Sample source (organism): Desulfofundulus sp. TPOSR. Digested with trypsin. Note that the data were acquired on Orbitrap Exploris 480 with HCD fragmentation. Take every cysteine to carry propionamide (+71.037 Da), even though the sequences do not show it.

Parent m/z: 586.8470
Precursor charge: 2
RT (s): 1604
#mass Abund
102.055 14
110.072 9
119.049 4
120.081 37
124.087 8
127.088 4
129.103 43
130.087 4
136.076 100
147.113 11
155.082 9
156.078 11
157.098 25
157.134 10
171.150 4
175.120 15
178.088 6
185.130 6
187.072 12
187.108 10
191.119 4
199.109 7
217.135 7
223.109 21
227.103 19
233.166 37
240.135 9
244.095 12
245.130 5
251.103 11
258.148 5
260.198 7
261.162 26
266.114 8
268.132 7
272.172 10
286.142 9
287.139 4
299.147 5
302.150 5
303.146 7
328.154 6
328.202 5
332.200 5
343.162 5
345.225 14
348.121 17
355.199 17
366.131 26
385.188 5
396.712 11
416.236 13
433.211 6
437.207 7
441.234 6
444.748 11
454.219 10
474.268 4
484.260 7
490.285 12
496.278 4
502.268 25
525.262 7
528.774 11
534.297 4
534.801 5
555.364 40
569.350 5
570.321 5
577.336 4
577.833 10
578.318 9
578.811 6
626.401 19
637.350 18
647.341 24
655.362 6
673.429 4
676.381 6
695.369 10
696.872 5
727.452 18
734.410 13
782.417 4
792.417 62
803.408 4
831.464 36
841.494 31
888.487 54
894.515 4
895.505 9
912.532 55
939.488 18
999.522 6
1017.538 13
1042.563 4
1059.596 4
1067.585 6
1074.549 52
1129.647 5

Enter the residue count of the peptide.
It has 11 residues.

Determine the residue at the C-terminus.
Arginine, symbol R.

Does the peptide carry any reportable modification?
No modification to report.

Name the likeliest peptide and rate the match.
LFANTAPIAVR - almost certain

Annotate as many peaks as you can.
imm(F) at 120.081; y1 at 175.120; a2 at 233.166; b2 at 261.162; internal-ANT at 287.139; y3-NH3 at 328.202; b3 at 332.200; y3 at 345.225; y5 at 555.364; y6 at 626.401; y7 at 727.452; y8 at 841.494; y9-H2O at 894.515; y9-NH3 at 895.505; y9 at 912.532; y10 at 1059.596
Likely also present: VGEGPFPTELK, charge 2, m/z 587.32; its peaks: y1 at 147.113; b2 at 157.098; y2 at 260.198; b3 at 286.142; b4 at 343.162; y6 at 734.410; y7 at 831.464; y8 at 888.487; y9 at 1017.538; y10 at 1074.549